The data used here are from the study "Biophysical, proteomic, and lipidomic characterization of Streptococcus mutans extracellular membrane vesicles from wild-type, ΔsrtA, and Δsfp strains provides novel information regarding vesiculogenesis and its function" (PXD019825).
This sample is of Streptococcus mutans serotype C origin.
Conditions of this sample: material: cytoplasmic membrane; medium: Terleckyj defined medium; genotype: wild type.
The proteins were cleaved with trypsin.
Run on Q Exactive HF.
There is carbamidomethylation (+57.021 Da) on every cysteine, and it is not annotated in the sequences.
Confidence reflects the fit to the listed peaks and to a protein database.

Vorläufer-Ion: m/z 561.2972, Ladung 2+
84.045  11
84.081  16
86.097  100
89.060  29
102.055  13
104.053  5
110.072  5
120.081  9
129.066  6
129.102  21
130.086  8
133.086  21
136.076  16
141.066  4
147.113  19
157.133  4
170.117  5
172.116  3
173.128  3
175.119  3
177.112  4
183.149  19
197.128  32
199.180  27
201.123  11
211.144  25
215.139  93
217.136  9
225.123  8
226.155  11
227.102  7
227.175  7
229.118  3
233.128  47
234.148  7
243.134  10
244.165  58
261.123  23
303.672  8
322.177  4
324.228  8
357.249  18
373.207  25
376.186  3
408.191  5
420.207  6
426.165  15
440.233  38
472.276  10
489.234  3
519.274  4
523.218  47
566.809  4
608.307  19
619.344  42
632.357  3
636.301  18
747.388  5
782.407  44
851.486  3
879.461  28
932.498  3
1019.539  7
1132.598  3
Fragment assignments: 147.113 = y(1), 244.165 = y(2), 357.249 = y(3), 472.276 = y(4), 619.344 = y(5), 782.407 = y(6), 879.461 = y(7), 440.233 = y(7)^2, 243.134 = b(2), 129.102 = y(1)-H2O, 130.086 = y(1)-NH3, 226.155 = y(2)-H2O, 225.123 = b(2)-H2O, 322.177 = b(3)-H2O, 102.055 = a(1), 215.139 = a(2), 183.149 = internal-LP-CO, 201.123 = internal-DL-CO, 211.144 = internal-LP, 229.118 = internal-DL, 233.128 = internal-PY-CO, 261.123 = internal-PY, 376.186 = internal-FDL, 408.191 = internal-PYF, 426.165 = internal-YFD, 523.218 = internal-PYFD, 636.301 = internal-PYFDL, 84.045 = immonium E-H2O, 84.081 = immonium K-NH3, 86.097 = immonium L/I, 120.081 = immonium F, 136.076 = immonium Y
Proposed peptide: ELPYFDLPK [0.99]
Chemical formula: C55H80N10O15; Theoretical neutral mass: 1120.5805 Da; Share of listed intensity explained: 74%; Backbone bonds with an ion: 7 of 8; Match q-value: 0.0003; Protein: Phosphoenolpyruvate-protein phosphotransferase (ptsI, P45595); Species: Streptococcus mutans; Order not shown by the fragments: E1-L2
Likely interfering peptide: LIPLILSGKDLVGESK, 3+, precursor 561.35. Ions: 227.175 = b(2), 324.228 = b(3), 420.207 = y(4), 519.274 = y(5), 632.357 = y(6), 747.388 = y(7), 932.498 = y(9), 1019.539 = y(10)